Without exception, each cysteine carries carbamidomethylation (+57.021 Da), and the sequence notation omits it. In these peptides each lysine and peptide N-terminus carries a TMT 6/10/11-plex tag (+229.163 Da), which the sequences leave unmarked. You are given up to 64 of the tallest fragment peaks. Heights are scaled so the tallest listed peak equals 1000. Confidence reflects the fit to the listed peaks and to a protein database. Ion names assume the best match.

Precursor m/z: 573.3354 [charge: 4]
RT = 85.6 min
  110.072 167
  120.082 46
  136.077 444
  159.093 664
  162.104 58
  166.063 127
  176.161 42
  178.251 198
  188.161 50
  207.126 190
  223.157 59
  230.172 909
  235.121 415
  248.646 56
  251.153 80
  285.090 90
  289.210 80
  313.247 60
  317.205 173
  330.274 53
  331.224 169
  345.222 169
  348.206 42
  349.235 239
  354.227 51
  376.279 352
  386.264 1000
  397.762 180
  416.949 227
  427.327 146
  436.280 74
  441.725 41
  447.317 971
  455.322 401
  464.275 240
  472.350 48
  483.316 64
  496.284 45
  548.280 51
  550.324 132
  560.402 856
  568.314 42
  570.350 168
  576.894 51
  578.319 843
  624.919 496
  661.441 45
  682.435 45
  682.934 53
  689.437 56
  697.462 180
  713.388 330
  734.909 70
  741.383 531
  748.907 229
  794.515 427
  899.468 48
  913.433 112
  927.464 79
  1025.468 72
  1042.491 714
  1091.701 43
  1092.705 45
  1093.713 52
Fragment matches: y1 at 376.279 | y2 at 447.317 | y3 at 560.402 | y4 at 697.462 | y4^2 at 349.235 | y5 at 794.515 | y5^2 at 397.762 | y7^2 at 624.919 | y7^3 at 416.949 | y8^2 at 682.435 | b1 at 317.205 | b2 at 464.275 | b3 at 578.319 | b4 at 741.383 | b5 at 927.464 | b6 at 1042.491 | b8^2 at 748.907 | b6-17 at 1025.468 | a1 at 289.210 | a2 at 436.280 | a3 at 550.324 | a4 at 713.388 | a5 at 899.468 | int. PH-28 at 207.126 | int. HL-28 at 223.157 | int. PH at 235.121 | int. HL at 251.153 | int. PHL at 348.206 | int. PK-28 at 427.327 | int. PK at 455.322 | int. DPK at 570.350 | int. PKPH at 689.437 | Imm-H at 110.072 | Imm-F at 120.082 | Imm-Y at 136.077 | Imm-W at 159.093 | whole tag at 230.172 | y8^2 isotope at 682.934
Match: SFNYWDPKPHLAK 99%
Modified residues: only the fixed ones | Precursor mass error: +10.7 ppm | Explained intensity: 80% | Cleavages seen: 11 of 12 | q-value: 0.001 | Taxon: Desulfitobacterium hafniense | Observed mass: 2289.312 Da | Residues whose order the peaks leave open: P7-K8

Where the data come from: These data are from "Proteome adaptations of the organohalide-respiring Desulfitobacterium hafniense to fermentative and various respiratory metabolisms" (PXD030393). Sample origin: Desulfitobacterium hafniense DCB-2. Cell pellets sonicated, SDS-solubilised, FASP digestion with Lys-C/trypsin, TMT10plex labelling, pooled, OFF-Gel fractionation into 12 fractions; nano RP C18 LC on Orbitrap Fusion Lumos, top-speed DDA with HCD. Recorded for this sample: strain: DCB-2; material: cells; extract: OFF-Gel peptide fraction; fraction: 11. Proteolysis was carried out with trypsin. Precursors were fragmented using HCD; instrument: Orbitrap Fusion Lumos.